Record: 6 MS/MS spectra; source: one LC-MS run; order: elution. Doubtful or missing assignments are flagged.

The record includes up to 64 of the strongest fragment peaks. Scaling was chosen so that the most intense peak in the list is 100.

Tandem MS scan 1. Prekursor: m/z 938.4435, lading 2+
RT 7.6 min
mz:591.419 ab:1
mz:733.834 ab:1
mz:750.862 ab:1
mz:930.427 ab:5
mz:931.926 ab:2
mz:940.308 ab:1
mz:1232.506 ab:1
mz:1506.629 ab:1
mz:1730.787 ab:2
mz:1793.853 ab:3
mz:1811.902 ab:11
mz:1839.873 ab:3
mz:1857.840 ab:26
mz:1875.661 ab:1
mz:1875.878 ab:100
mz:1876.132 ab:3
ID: QKLQEQQQQM(ox)EAQDK (confidence 60%)
Precursor neutral mass: 1874.872 Da
Peak assignments: y10-NH3 at 1232.506, y12 at 1506.629, y14-NH3 at 1730.787, parent at 1875.878

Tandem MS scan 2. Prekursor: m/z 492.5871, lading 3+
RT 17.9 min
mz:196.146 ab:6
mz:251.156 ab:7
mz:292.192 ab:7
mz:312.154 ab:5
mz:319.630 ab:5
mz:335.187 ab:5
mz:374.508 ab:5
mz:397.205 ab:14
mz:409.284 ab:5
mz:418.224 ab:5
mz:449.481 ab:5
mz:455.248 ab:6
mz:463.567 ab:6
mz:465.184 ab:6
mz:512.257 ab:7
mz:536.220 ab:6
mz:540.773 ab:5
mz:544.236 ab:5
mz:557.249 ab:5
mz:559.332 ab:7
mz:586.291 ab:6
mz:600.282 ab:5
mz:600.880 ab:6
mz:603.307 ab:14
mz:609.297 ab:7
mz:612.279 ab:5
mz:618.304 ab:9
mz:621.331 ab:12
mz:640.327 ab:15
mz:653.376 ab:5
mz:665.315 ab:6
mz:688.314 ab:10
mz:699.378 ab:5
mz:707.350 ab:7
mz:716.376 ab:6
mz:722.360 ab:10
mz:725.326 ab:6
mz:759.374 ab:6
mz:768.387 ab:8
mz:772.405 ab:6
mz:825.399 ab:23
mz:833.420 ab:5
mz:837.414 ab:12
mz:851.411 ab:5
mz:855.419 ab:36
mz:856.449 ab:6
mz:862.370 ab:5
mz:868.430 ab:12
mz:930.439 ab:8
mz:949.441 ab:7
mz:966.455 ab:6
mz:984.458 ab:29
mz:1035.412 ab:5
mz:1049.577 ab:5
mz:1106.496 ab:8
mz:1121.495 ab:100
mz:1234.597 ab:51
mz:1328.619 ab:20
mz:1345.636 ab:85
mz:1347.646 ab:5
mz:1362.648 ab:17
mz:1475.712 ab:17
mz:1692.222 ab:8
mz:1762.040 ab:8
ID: LQLHESQKDYSK (confidence 99%)
Modified residues: none
Intensity explained: 40%
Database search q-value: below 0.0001
Precursor neutral mass: 1474.739 Da
Peak assignments: y5-NH3 2+ at 312.154, y9 3+ at 374.508, y3 at 397.205, y10-NH3 2+ at 609.297, b5 at 621.331, y5 at 640.327, b11 2+ at 665.315, y6 at 768.387, y7-H2O at 837.414, y7 at 855.419, y8-H2O at 966.455, y8 at 984.458, y10 at 1234.597, y11-NH3 at 1345.636, y11 at 1362.648

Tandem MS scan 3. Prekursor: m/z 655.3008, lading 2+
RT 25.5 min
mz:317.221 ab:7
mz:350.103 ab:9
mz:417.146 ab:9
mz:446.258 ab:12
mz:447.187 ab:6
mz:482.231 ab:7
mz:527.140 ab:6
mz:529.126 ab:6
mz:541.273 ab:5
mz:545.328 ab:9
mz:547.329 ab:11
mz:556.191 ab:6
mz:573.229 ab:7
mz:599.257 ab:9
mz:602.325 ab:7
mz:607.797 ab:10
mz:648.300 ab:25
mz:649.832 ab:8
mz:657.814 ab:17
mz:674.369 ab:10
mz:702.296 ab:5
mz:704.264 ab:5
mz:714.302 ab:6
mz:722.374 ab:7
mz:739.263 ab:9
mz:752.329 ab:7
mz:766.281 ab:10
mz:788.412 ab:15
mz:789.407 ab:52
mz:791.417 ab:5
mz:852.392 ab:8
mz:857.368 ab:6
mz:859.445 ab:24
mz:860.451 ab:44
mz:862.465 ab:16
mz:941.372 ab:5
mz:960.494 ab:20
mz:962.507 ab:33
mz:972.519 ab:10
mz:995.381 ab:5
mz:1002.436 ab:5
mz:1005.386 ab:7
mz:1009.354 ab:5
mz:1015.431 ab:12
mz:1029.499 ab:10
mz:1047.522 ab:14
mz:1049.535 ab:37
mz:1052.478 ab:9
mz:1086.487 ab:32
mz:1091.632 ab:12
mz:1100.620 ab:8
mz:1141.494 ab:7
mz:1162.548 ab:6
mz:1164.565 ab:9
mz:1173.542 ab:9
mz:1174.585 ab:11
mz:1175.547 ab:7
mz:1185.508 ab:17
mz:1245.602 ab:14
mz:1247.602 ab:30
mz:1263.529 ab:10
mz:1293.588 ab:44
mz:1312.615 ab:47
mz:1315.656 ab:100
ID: M(ox)DSTANEVEAVK (confidence 90%)
Modified residues: oxidation on M1
Intensity explained: 15%
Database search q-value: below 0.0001
Precursor neutral mass: 1308.587 Da
Peak assignments: y3 at 317.221, b3 at 350.103, y4 at 446.258, y5 at 545.328, y6 at 674.369, y7 at 788.412, y8 at 859.445, y9 at 960.494, y10-H2O at 1029.499, y10 at 1047.522, y11 at 1162.548

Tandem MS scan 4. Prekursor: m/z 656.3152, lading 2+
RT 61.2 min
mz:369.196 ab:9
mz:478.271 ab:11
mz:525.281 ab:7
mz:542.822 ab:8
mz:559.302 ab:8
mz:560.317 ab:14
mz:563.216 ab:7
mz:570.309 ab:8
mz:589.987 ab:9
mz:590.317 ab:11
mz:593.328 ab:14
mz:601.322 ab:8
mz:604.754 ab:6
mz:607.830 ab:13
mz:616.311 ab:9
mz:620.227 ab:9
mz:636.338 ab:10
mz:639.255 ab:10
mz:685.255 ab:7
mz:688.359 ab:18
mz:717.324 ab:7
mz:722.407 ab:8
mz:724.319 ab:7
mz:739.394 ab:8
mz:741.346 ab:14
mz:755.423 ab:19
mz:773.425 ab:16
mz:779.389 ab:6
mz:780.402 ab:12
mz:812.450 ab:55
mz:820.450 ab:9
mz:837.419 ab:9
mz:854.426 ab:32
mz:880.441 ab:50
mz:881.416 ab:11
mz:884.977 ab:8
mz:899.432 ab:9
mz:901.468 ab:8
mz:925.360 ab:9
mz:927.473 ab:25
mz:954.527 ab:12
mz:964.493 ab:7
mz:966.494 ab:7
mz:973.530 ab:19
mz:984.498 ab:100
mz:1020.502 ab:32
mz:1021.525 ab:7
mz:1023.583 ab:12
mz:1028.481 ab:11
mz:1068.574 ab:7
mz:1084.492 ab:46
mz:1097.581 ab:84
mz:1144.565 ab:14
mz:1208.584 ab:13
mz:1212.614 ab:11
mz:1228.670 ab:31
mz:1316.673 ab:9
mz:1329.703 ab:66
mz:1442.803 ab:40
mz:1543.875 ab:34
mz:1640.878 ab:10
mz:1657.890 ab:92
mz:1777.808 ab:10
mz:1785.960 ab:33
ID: NLGM(ox)TDAFELGK (confidence 90%)
Modified residues: oxidation on M4
Intensity explained: 12%
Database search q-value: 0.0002
Precursor neutral mass: 1310.616 Da
Peak assignments: y5 at 593.328, y7 at 779.389, y8 at 880.441, y10-CH4SO at 1020.502, y10 at 1084.492
Apparently also in the isolation window: TLLGDGPVVTDPK [z=2] - y8 at 812.450, y9 at 927.473, y10 at 984.498, y11 at 1097.581

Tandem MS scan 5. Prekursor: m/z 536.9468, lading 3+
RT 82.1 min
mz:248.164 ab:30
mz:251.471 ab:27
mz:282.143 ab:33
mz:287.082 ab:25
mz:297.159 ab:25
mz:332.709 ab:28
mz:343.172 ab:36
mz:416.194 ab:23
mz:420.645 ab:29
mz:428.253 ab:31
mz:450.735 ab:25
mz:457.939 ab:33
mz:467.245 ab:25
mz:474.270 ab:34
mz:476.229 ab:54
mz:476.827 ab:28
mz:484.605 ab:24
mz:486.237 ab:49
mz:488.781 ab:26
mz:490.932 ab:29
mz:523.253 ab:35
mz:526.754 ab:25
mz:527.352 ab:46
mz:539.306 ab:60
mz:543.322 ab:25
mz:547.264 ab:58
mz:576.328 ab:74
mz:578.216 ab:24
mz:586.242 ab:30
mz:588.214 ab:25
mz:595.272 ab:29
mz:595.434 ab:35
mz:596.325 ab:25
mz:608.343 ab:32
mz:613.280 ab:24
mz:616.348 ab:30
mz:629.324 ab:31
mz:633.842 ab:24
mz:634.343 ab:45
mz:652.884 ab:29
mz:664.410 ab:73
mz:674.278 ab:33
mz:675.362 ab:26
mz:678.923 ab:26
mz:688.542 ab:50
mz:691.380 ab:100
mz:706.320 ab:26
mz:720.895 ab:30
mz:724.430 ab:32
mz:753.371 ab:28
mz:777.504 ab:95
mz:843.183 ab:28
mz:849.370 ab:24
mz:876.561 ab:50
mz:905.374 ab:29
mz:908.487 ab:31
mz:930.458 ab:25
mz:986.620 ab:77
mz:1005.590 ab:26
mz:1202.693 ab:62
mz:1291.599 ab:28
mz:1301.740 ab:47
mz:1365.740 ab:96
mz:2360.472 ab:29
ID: NEVDM(ox)QVLHLLGPK (confidence 99%)
Modified residues: oxidation on M5
Intensity explained: 16%
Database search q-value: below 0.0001
Precursor neutral mass: 1607.819 Da
Peak assignments: y6 2+ at 332.709, y5 at 527.352, y10 2+ at 576.328, y11 2+ at 633.842, y6 at 664.410, y8 at 876.561, y12 at 1365.740

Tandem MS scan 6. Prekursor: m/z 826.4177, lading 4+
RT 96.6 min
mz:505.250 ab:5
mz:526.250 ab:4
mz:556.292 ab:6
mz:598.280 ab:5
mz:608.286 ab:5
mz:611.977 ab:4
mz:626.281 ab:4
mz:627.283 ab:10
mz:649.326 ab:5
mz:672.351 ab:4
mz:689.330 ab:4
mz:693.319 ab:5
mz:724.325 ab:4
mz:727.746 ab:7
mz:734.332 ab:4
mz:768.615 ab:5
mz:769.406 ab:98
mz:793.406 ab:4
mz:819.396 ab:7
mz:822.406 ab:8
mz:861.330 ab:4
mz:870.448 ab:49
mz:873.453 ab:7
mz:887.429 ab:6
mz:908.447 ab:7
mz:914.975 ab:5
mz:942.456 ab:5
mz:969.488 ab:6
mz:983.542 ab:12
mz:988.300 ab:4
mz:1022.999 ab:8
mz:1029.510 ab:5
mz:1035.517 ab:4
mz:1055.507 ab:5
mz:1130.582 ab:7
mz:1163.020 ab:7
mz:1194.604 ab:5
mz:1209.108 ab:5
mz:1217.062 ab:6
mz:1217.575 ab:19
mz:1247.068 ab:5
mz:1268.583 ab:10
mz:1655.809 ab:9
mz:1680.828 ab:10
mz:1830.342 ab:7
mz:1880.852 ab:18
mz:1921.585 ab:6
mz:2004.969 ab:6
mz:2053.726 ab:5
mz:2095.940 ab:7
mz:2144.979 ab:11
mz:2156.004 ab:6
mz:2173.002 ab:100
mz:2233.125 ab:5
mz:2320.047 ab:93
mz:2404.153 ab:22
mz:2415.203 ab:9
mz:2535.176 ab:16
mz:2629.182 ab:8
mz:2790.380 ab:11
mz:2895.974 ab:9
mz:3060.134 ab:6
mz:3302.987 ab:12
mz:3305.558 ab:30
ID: VDKATFM(ox)VGSYGPRPEEYEFLTPVEEAPK (confidence 90%)
Modified residues: oxidation on M7
Intensity explained: 55%
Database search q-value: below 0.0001
Precursor neutral mass: 3301.642 Da
Peak assignments: internal PVEEA at 526.250, b11 2+ at 608.286, y6 at 672.351, y7 at 769.406, y8 at 870.448, b8 at 908.447, y9 at 983.542, y18-H2O 2+ at 1035.517, y10 at 1130.582, b21 2+ at 1217.062, y14 at 1680.828, b17 at 1880.852, a19 at 2144.979, b19-NH3 at 2156.004, b19 at 2173.002, y19-H2O at 2233.125, b20 at 2320.047

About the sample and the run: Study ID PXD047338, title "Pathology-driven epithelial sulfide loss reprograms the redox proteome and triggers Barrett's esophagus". Organism: Homo sapiens. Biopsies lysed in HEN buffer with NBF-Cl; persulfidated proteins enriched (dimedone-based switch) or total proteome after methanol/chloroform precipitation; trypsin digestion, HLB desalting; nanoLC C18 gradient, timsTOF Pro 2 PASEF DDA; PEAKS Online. Experimental condition: material: esophageal biopsy. The proteins were cleaved with trypsin. The measurements were made on timsTOF Pro 2.